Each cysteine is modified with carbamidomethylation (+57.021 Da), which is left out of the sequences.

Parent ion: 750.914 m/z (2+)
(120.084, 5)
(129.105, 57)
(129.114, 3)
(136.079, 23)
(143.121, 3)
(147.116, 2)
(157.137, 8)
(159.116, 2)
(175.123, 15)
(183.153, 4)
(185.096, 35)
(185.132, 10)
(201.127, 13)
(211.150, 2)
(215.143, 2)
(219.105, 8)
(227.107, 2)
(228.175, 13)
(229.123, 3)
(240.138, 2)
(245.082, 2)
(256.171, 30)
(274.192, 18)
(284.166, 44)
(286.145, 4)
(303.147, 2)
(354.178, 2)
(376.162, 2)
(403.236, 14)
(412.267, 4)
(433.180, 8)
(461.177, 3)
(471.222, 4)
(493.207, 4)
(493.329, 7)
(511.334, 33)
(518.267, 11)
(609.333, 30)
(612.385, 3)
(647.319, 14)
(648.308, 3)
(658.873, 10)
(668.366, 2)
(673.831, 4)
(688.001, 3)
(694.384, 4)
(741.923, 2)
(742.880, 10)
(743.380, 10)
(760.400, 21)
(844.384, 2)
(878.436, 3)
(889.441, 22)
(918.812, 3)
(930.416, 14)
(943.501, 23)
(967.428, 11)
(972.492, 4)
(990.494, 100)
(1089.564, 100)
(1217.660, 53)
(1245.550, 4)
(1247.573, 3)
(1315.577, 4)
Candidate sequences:
1) RVRVTELEDEVR | 90%
Modified residues: none
Calculated mass: 1499.8056 Da
Explained intensity: 37%
Backbone bonds with an ion: 9 of 11
Protein: WD repeat-containing protein 18 (WDR18, Q9BV38)
Residues: 399-410
Organism: Homo sapiens
Observed mass: 1499.813 Da
Order not fixed by the main ion series: R1-R3
Marked peaks: {"129.114": "a1", "175.123": "y1", "274.192": "y2", "403.236": "y3", "518.267": "y4", "647.319": "y5", "741.923": "prec-H2O(2+)", "760.400": "y6", "889.441": "y7", "972.492": "y8-H2O", "990.494": "y8", "1089.564": "y9"}

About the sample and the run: This sample is of Homo sapiens origin. Acquired with HCD fragmentation.